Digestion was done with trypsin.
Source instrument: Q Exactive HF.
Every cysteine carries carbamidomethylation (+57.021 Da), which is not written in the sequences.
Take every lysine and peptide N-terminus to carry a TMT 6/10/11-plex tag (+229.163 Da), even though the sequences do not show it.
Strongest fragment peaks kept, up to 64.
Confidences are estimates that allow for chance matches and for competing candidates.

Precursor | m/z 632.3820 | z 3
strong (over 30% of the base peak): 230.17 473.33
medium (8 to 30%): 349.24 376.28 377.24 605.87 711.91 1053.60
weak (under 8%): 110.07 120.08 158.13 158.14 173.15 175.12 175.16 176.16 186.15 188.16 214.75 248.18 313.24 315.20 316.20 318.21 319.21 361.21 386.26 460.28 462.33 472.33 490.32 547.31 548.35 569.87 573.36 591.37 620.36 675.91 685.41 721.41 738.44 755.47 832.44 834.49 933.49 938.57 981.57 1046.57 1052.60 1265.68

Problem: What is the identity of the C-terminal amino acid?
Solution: Lysine, K.

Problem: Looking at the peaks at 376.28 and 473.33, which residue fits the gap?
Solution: gap=97.05; residue=proline (P); residue mass=97.05

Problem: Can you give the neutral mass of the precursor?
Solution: Subtract 1.00728 from the m/z and multiply the result by 3: 1894.124 Da.

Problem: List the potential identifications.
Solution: FLTFKDPDPK
Reliability: 0.99

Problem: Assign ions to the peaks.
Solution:
  376.28 y(1)
  473.33 y(2)
  685.41 y(4)
  377.24 b(1)
  490.32 b(2)
  591.37 b(3)
  738.44 b(4)
  548.35 b(5)^2+
  605.87 b(6)^2+
  711.91 b(8)^2+
  573.36 b(3)-H2O
  349.24 a(1)
  462.33 a(2)
  620.36 int(FKD)
  721.41 int(TFKD)
  120.08 imm F
  230.17 tag ion

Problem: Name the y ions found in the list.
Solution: y1, y2 and y4.

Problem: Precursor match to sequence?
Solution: With a calculated m/z of 632.3797, the error comes to +3.6 ppm.

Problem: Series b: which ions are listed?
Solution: b1, b2, b3, b4, b5, b6 and b8.

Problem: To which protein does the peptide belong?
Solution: Large ribosomal subunit protein mL39 (Mrpl39, Q9JKF7), residues 124 to 133.